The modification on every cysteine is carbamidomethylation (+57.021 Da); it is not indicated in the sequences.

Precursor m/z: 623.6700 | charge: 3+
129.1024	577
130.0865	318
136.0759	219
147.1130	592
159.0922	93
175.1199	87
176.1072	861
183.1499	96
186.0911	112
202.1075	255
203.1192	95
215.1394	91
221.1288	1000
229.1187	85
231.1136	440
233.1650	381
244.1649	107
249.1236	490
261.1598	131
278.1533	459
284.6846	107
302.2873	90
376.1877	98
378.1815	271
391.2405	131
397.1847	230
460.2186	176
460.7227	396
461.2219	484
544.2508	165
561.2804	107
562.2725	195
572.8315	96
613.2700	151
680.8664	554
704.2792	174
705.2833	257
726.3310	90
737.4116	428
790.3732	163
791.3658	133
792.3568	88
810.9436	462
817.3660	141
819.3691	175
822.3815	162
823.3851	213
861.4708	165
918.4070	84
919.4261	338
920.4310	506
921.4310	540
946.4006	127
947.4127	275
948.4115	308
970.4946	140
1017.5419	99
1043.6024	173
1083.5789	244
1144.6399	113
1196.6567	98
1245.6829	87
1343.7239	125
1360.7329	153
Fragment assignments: 147.1130 y1, 278.1533 y2, 391.2405 y3, 1043.6024 y10, 1144.6399 y11, 572.8315 y11++, 1245.6829 y12, 1360.7329 y13, 680.8664 y13++, 737.4116 y14++, 810.9436 y15++, 861.4708 y16++, 249.1236 b2, 129.1024 y1-H2O, 130.0865 y1-NH3, 1343.7239 y13-NH3, 231.1136 b2-H2O, 378.1815 b3-H2O, 221.1288 a2, 376.1877 int(FLD)
Rank 1: FTFLDTTGSGRPVVIMK [confident, 99%]
Mods: none | Formula: C85H137N21O24S | Mass error: +0.8 ppm | Share of listed intensity explained: 43% | Cleavages seen: 10 of 16 | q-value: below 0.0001 | Source protein: Dolichyl-diphosphooligosaccharide--protein glycosyltransferase subunit 1 (RPN1, D7FKM8) | Position in protein: 391-407 | Measured neutral mass: 1867.988 Da | Stretches of unproven order: G8-V14

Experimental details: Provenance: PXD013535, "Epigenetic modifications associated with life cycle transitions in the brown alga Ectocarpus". Sample: Ectocarpus siliculosus. Experimental condition: strain: Ec32; material: histones from isolated nuclei; extract: acid-extracted histones, SDS-PAGE gel band, protease digest. The sample was digested using trypsin. Instrument: Q Exactive HF-X; fragmentation: HCD.